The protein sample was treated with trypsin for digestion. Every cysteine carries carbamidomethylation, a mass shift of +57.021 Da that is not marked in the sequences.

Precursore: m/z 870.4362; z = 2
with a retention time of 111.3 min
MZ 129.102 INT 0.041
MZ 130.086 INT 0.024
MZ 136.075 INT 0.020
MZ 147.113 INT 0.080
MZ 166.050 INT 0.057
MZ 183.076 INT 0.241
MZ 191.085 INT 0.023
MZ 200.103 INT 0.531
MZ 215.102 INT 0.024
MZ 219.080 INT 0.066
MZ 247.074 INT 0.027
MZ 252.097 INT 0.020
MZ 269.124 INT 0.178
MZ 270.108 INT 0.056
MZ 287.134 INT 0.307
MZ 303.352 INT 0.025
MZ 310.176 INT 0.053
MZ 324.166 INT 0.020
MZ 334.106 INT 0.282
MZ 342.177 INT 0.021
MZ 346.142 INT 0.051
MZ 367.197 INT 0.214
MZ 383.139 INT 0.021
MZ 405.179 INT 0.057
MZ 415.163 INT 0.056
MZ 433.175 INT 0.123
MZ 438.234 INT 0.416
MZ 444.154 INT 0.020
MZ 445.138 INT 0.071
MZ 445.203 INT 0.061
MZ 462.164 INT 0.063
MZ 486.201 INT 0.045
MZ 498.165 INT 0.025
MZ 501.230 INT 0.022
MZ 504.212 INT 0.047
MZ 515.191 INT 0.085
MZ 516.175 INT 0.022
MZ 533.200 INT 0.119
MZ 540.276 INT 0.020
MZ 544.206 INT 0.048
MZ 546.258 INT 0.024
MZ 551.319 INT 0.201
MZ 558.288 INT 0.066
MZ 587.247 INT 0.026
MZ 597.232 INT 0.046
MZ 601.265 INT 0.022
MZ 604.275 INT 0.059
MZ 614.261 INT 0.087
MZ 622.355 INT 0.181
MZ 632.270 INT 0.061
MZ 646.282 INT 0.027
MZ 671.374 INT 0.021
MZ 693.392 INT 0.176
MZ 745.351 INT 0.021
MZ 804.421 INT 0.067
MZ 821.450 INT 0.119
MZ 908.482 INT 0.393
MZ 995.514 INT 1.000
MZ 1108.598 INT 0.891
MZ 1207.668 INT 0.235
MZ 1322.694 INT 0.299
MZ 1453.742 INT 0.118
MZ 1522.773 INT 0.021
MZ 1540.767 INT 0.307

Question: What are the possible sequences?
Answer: AQM[+15.9949]DAVLSDIEFSAVK
Est. probability: 0.90

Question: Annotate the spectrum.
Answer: 147.113 [y1] | 551.319 [y5] | 908.482 [y8] | 995.514 [y9] | 1108.598 [y10] | 1207.668 [y11] | 1540.767 [y14] | 200.103 [b2] | 462.164 [b4] | 533.200 [b5] | 632.270 [b6] | 745.351 [b7] | 129.102 [y1-H2O] | 130.086 [y1-NH3] | 1522.773 [y14-H2O] | 183.076 [b2-NH3] | 444.154 [b4-H2O] | 445.138 [b4-NH3] | 515.191 [b5-H2O] | 516.175 [b5-NH3] | 614.261 [b6-H2O] | 604.275 [a6] | 334.106 [int. M[+15.9949]DA] | 433.175 [int. M[+15.9949]DAV]